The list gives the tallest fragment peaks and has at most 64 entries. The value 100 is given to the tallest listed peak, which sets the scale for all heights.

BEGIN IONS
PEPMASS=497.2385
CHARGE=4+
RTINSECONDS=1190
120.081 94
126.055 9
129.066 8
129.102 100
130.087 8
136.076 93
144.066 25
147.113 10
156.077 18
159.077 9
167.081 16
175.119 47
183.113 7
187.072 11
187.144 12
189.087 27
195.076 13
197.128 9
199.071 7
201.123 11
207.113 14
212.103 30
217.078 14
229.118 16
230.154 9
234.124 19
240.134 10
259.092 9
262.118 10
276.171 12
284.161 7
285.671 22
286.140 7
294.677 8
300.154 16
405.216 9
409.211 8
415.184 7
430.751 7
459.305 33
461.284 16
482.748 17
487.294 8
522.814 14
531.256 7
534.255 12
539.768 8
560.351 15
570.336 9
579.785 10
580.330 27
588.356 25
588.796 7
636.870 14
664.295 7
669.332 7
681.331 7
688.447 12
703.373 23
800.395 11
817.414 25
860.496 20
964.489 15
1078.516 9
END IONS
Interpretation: FKEEYNPNFNDEGVKR, 0.99
Modifications: none | Molecular formula: C88H128N24O29 | Theoretical neutral mass: 1984.9279 Da | Bond coverage: 10 of 15 | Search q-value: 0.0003 | Precursor neutral mass: 1984.925 Da | Order taken from the database: F1-K2, Y5-P7, G13-K15
Labelled peaks:
120.08 → imm F
136.08 → imm Y
159.08 → int EG-CO
175.12 → y1
187.07 → int EG
212.10 → int NP
230.15 → y4²⁺
234.12 → int NF-CO
259.09 → int EE
262.12 → int NF
276.17 → b2
285.67 → y5-H2O²⁺
286.14 → int EGV
294.68 → y5²⁺
405.22 → b3
409.21 → y7²⁺
459.31 → y4
482.75 → y8²⁺
531.26 → y9-NH3²⁺
534.26 → b4
539.77 → y9²⁺
570.34 → y5-H2O
579.79 → y10-NH3²⁺
703.37 → y6
800.40 → y7-NH3
817.41 → y7
964.49 → y8
1078.52 → y9

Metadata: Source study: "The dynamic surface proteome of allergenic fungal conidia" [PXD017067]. Experimental condition: organism: Alternaria alternata; material: resting conidia. The peptides come from proteins digested with trypsin. Spectra were acquired on Q Exactive.